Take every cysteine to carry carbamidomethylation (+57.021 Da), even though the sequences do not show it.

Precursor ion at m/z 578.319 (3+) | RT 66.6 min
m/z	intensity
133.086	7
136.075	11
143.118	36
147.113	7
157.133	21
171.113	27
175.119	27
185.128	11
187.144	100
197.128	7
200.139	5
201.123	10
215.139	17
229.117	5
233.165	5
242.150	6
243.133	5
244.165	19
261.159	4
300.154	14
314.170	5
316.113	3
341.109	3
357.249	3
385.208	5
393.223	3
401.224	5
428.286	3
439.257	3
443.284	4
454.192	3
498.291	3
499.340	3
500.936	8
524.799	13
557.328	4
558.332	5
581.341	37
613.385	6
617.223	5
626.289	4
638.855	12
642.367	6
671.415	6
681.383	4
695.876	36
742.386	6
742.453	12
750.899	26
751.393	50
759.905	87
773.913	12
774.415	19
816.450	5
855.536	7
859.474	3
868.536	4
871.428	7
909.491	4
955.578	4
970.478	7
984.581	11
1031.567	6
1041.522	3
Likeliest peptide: TIQNDIM[Dioxidation]LLQLSRR [0.90]
Modifications: dioxidation on M7; Theoretical neutral mass: 1731.9302 Da; Matched intensity: 57%; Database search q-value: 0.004; From protein: Cathepsin G (CTSG, P08311); Taxon: Homo sapiens
Annotation:
a(2) 187.144
y(12)^2 759.905
y(12)-17^2 751.393
y(9)^2 581.341
y(11)^2 695.876
y(1) 175.119
y(12)-18^2 750.899
b(2) 215.139
y(8)^2 524.799
y(10)^2 638.855
internal-LS 201.123
b(2)-18 197.128
y(8)-17 1031.567
y(5)-17 642.367
internal-IQ 242.150
internal-DI 229.117
y(13)^2 816.450
y(3)-17 401.224
y(7)^2 443.284
y(7)-17 868.536

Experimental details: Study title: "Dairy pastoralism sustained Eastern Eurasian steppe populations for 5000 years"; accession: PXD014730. Source organism: Homo sapiens. enzyme=trypsin. Recorded on Q Exactive.